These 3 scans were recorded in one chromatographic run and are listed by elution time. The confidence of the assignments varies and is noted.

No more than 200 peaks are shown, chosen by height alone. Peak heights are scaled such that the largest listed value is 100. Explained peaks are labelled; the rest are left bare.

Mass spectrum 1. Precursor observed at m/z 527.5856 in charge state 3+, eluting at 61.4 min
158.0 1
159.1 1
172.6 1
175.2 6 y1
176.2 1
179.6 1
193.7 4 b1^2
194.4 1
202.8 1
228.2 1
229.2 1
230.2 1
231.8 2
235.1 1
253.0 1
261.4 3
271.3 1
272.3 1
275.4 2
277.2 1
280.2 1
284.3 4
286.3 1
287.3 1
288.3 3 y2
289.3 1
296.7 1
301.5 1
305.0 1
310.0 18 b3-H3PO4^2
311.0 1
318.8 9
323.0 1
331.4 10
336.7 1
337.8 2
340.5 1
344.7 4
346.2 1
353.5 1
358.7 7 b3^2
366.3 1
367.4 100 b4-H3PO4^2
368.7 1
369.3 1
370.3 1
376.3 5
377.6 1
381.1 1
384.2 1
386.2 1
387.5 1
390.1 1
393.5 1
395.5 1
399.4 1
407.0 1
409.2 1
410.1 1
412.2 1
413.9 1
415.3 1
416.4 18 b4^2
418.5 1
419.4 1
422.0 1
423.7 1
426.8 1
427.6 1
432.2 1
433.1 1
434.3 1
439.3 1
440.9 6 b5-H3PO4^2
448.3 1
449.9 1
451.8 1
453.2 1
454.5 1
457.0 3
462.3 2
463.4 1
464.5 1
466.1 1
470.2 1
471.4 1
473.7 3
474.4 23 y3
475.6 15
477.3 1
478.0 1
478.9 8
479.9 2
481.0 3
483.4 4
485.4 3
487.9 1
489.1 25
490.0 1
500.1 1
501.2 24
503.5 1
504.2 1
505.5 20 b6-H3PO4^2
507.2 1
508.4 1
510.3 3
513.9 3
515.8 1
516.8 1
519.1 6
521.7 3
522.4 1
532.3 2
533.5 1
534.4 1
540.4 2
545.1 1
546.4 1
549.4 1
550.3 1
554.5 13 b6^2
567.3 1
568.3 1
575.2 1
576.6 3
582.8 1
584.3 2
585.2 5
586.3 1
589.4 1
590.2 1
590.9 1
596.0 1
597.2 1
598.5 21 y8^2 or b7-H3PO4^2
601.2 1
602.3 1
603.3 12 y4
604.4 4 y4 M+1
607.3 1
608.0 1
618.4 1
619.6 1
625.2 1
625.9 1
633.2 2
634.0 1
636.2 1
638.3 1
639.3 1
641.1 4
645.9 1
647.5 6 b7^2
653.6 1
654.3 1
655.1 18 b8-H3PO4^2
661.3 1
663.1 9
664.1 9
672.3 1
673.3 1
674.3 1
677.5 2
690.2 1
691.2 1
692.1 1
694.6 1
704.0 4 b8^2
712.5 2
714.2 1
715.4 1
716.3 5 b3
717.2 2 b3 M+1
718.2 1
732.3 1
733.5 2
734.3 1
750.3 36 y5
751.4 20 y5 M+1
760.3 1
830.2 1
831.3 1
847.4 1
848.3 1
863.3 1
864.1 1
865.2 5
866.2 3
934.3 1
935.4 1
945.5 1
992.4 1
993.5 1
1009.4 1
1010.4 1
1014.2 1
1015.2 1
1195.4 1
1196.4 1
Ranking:
* (+229.16)-RYS(+79.97)DFEWLR [99%]
Formula: C67[13C]4H103N17[15N]O21P
Precursor mass error: -2.4 ppm
Bond coverage: 7 of 8
Source protein: Sorting nexin-3 (SNX3, O60493)

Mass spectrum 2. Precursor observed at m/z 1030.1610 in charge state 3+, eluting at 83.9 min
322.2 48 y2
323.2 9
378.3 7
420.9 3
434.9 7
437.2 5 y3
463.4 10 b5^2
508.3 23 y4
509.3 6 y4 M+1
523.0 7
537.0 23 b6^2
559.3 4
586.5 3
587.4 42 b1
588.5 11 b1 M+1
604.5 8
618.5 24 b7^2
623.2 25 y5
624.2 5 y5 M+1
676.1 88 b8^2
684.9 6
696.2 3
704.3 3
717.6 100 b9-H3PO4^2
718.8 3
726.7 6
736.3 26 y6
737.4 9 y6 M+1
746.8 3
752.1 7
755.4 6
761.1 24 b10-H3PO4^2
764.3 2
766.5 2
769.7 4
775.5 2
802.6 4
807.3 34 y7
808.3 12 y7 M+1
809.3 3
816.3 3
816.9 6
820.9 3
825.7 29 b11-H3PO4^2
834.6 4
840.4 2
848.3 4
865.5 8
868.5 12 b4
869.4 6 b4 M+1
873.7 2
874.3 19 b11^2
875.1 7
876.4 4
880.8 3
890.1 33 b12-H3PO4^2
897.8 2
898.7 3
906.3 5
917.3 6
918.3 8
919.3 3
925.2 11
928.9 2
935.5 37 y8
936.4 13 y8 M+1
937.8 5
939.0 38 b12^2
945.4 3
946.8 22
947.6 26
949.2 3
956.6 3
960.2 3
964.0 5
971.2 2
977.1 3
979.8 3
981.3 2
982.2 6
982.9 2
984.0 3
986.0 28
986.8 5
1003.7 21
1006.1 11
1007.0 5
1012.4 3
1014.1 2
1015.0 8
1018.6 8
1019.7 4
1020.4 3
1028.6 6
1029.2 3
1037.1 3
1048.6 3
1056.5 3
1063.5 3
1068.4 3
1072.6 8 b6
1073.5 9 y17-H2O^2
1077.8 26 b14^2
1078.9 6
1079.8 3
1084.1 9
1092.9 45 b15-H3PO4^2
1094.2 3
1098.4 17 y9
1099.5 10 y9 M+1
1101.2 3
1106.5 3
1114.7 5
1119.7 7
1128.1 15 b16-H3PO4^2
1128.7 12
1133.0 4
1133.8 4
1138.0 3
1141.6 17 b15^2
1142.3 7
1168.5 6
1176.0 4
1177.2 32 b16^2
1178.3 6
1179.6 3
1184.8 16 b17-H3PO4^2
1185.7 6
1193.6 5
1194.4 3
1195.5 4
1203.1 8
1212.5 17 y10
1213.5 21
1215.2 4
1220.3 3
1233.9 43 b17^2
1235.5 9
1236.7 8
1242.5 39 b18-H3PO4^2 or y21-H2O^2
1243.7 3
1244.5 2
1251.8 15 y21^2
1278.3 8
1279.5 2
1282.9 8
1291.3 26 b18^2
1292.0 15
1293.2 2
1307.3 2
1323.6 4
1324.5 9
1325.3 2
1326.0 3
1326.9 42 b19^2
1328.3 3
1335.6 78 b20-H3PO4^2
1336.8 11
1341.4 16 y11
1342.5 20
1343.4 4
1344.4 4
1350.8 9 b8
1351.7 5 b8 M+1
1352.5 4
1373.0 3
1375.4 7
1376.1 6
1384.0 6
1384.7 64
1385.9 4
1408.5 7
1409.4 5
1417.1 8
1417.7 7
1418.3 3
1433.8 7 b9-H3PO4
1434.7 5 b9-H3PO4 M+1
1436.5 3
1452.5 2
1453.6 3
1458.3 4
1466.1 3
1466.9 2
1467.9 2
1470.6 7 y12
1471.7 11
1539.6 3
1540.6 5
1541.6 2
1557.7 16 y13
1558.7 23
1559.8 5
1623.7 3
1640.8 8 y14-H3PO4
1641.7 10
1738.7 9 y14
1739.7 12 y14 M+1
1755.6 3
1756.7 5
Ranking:
* (+229.16)-K(+229.16)PALGFYDT(+79.97)SEENYQALDADFR [70%]
* (+229.16)-K(+229.16)PALGFYDTS(+79.97)EENYQALDADFR [30%]
Localization is not certain.
Source protein: Cell division cycle 5-like protein (CDC5L, Q99459)

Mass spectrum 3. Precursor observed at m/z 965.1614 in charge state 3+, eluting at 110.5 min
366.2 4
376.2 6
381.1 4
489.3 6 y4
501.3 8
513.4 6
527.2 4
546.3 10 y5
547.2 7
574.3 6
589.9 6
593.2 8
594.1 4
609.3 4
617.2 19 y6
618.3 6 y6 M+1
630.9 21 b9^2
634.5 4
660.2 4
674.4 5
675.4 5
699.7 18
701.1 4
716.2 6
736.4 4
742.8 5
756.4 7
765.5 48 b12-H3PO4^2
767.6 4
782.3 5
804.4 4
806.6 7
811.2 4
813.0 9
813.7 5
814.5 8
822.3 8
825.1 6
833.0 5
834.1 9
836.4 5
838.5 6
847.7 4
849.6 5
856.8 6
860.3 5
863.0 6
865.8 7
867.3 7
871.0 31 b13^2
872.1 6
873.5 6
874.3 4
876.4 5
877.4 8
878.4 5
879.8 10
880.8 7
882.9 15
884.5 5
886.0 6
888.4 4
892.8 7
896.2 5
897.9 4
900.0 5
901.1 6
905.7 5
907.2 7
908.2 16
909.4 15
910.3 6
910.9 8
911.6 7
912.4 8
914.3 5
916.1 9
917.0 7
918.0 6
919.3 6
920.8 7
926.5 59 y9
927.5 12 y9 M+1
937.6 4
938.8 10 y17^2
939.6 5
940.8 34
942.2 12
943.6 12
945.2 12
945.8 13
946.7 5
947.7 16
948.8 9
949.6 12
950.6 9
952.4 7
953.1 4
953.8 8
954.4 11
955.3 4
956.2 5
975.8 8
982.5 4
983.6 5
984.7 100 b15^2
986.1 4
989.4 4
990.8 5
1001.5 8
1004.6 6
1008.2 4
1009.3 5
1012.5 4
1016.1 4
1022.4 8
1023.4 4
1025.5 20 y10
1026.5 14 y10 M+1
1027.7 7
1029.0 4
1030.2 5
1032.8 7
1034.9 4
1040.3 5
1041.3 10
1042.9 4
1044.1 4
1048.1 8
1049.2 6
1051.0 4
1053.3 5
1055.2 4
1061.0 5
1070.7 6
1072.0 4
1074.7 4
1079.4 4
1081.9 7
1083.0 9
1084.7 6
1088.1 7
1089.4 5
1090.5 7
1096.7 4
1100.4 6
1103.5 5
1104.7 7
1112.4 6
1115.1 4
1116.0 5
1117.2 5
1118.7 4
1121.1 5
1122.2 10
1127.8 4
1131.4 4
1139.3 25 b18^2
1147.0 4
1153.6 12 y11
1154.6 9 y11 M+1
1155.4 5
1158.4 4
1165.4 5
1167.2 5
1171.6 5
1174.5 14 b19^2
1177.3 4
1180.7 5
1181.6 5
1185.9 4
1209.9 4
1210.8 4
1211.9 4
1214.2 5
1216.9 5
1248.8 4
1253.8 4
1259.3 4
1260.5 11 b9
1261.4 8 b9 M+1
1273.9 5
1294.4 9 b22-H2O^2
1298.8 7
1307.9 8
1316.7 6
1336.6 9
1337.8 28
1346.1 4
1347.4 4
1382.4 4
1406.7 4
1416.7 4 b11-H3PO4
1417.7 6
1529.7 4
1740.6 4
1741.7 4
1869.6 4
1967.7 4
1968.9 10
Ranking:
* (+229.16)-TSIEDQDELSS(+79.97)LLQVPLVAGTVNR [60%]
* (+229.16)-TSIEDQDELS(+79.97)SLLQVPLVAGTVNR [30%]
Localization is not certain.
Source protein: Eukaryotic translation initiation factor 6 (EIF6, P56537)

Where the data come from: The biological source of the sample is Homo sapiens. The study examines how short (3 h) amino acid withdrawal remodels the phosphoproteome of cytosolic and nuclear fractions of HEK293T cells. Fractionated samples from fed and starved cells were combined by TMT labelling, enriched for phosphopeptides and split into high-pH fractions. Proteins were cut into peptides with trypsin. Spectra were acquired by CID fragmentation; the instrument was Orbitrap Fusion Lumos. Low-resolution MS/MS; allow 0.5 m/z on fragment masses.